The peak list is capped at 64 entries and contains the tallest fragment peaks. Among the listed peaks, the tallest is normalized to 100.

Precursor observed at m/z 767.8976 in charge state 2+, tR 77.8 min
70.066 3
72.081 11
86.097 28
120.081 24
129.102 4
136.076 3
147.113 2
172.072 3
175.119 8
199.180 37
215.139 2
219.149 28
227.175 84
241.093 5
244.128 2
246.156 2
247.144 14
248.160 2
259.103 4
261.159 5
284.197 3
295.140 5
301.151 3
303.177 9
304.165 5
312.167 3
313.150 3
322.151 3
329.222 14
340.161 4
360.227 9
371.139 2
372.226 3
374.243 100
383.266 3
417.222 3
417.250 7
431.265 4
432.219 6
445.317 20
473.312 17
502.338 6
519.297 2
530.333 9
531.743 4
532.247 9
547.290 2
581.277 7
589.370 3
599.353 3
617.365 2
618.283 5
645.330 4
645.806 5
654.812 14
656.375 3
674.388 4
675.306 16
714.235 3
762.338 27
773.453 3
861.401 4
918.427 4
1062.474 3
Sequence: LLFVGSGVSGGEEGAR
Certainty: 99%
PTMs: none
Chemical formula: C66H107N19O23
Matched intensity: 84%
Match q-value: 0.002
Observed mass: 1533.781 Da
Peptide ends: one end was not made by the enzyme
Marked peaks: 374.243 [b3], 227.175 [b2], 199.180 [a2], 86.097 [immonium L/I], 219.149 [internal-FV-CO], 762.338 [y8], 120.081 [immonium F], 445.317 [a4], 473.312 [b4], 675.306 [y7], 654.812 [y14^2], 247.144 [internal-FV], 72.081 [immonium V], 530.333 [b5], 303.177 [y3], 360.227 [internal-LFV], 175.119 [y1], 417.250 [internal-LFVG], 581.277 [y13^2], 432.219 [y4], 502.338 [a5], 618.283 [y6], 261.159 [internal-LF], 645.806 [y14-H2O^2], 304.165 [internal-FVG], 918.427 [y10], 674.388 [b7], 861.401 [y9], 531.743 [y12^2], 1062.474 [y12], 599.353 [b6-H2O], 301.151 [internal-VGSG], 773.453 [b8], 656.375 [b7-H2O], 589.370 [a6], 617.365 [b6], 244.128 [internal-VGS], 246.156 [y2]

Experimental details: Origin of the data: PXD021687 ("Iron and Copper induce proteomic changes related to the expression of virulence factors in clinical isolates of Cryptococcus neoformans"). The sample was taken from Cryptococcus neoformans VNI. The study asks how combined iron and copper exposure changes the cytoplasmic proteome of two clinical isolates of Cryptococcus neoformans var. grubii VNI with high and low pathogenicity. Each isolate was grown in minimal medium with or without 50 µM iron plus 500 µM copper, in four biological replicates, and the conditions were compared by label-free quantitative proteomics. Recorded for this sample: strain: clinical isolate 2807 (VNI); material: cytoplasmic protein extract of yeast cells; medium: minimal medium. Proteolysis: trypsin. Instrument | Q Exactive HF.